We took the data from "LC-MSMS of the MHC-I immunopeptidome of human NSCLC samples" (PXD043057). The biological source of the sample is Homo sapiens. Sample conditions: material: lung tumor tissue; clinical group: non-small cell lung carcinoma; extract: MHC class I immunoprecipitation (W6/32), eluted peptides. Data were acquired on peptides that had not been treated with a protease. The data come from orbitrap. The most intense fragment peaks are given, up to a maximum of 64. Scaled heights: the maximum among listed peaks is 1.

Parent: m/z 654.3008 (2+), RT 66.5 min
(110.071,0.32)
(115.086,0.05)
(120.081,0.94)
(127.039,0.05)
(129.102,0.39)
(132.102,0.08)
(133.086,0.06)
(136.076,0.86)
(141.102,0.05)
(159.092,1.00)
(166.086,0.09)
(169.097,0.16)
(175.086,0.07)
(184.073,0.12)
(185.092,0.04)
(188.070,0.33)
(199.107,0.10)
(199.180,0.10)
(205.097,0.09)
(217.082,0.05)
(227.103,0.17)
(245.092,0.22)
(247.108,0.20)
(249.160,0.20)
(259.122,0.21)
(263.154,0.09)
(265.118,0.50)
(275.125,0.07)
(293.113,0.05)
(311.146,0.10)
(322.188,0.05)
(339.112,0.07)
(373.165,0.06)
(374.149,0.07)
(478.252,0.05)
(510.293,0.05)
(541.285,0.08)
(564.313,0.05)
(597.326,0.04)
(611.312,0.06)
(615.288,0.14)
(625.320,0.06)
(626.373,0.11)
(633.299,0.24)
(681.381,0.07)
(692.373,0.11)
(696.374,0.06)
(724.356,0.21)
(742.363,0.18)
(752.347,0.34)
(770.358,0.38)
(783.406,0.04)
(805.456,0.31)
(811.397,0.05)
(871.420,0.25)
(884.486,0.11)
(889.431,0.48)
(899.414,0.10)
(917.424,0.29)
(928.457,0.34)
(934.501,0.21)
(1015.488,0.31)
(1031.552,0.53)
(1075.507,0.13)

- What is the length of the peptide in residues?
  The peptide has 9 residues.

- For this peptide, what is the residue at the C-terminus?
  The residue is tryptophan (W).

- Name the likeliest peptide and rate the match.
  - EYSPRHFWW (prob. 0.99)

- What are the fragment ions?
  159.092	imm W
120.081	imm F
136.076	imm Y
265.118	a2
889.431	a7
770.358	b6
928.457	y6
752.347	b6-18
110.071	imm H
1015.488	y7
917.424	b7
633.299	b5
742.363	a6
615.288	b5-18
899.414	b7-18
205.097	y1
373.165	y2-18
293.113	b2
478.252	int(SPRH)
185.092	int(SP)
Another precursor seems to contribute: IYPELQIERF [z=2] - y1 166.086, y2 322.188, y4 564.313, y5 692.373, y6 805.456, y7 934.501, y8 1031.552